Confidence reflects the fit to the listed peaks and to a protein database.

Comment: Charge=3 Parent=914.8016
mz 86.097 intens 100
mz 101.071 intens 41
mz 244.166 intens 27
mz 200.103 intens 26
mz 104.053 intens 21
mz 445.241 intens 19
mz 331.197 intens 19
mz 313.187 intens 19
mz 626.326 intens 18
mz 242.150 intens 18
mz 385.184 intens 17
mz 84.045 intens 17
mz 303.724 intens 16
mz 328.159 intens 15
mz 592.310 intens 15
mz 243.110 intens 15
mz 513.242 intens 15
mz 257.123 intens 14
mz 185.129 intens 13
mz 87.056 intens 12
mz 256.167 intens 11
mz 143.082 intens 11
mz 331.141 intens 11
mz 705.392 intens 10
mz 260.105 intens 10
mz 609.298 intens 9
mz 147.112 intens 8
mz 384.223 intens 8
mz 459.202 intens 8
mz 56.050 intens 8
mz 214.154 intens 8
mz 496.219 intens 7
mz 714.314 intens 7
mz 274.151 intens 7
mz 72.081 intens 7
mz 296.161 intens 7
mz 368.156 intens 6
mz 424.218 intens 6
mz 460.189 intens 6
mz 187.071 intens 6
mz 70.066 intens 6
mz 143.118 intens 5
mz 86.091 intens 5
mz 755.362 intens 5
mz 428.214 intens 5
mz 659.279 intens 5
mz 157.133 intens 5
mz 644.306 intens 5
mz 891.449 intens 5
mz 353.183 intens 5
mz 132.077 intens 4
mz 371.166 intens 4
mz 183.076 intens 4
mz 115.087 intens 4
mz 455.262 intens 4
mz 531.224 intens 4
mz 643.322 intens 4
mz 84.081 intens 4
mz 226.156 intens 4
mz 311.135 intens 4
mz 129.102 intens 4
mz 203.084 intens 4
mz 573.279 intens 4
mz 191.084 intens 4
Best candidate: AANQQIEAMQAQLAALQAGELFNSPK, secure, 99%
Modified residues: none | Elemental formula: C118H192N34O39S | Precursor mass error: +0.8 ppm | Intensity explained: 84% | Bond coverage: 13 of 25 | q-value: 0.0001 | Source protein: Alanine--tRNA ligase (alaS, A0ABM9MYZ5) | Protein positions: 759-784 | Neutral mass: 2741.383 Da | Order taken from the database: A8-A18, G19-E20
Peak assignments:
  70.066 immonium P
  84.045 immonium E-H2O
  84.081 immonium K-NH3
  86.097 immonium L/I
  87.056 immonium N
  101.071 immonium Q
  104.053 immonium M
  115.087 a2
  129.102 y1-H2O
  143.082 b2
  147.112 y1
  157.133 LA-CO internal
  185.129 LA internal
  187.071 GE internal
  200.103 QA internal
  203.084 AM internal
  214.154 QI-CO internal
  226.156 y2-H2O
  242.150 QI internal
  243.110 NQ internal
  244.166 y2
  256.167 LAA internal
  257.123 b3
  260.105 MQ internal
  313.187 y3-H2O
  328.159 QAQ internal
  331.141 AMQ internal
  331.197 y3
  368.156 b4-NH3
  371.166 NQQ internal
  384.223 AQLA internal
  385.184 b4
  428.214 y4-NH3
  445.241 y4
  459.202 MQAQ internal
  460.189 EAMQ internal
  496.219 b5-NH3
  513.242 b5
  592.310 y5
  609.298 b6-NH3
  626.326 b6
  705.392 y6
  755.362 b7
  891.449 y8

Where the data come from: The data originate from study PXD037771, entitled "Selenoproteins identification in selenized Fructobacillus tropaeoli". Sampled organism(s): Fructobacillus tropaeoli. Experimental condition: strain: CRL 2034; material: cell-free extract; medium: MRSf; time: 24 h growth; extract: size-exclusion chromatography selenium peak fraction, trypsin digest. The peptides result from digestion with trypsin. Acquired on Q Exactive HF with HCD.